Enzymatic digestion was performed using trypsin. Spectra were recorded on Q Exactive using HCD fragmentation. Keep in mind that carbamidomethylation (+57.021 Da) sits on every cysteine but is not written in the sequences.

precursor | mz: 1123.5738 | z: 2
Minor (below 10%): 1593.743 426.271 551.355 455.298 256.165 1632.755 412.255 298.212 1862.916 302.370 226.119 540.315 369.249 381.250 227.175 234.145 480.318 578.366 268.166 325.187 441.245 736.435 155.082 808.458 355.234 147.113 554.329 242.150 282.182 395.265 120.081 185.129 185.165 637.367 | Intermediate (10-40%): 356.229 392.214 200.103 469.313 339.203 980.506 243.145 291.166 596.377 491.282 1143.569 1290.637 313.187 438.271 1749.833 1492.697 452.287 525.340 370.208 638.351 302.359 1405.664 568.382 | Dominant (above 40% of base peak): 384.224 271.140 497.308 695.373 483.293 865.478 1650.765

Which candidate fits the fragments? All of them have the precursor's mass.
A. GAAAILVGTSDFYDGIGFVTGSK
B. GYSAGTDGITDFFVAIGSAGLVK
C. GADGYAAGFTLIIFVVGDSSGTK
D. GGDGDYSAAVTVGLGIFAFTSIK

A
b and y ions with a match: 23 for A, 1 for B, 2 for C and 2 for D.

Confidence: secure
Assignments:
120.081: F immonium
147.113: y(1)
185.129: internal AI
200.103: b(3)
227.175: internal IL
234.145: y(2)
243.145: a(4)
256.165: internal AAI
271.140: b(4)
291.166: y(3)
298.212: internal AIL
356.229: a(5)
369.249: internal AAIL
384.224: b(5)
392.214: y(4)
469.313: a(6)
491.282: y(5)
497.308: b(6)
568.382: a(7)
578.366: b(7)-H2O
596.377: b(7)
638.351: y(6)
695.373: y(7)
736.435: b(9)-H2O
808.458: y(8)
865.478: y(9)
980.506: y(10)
1143.569: y(11)
1290.637: y(12)
1405.664: y(13)
1492.697: y(14)
1593.743: y(15)
1632.755: y(16)-H2O
1650.765: y(16)
1749.833: y(17)
1862.916: y(18)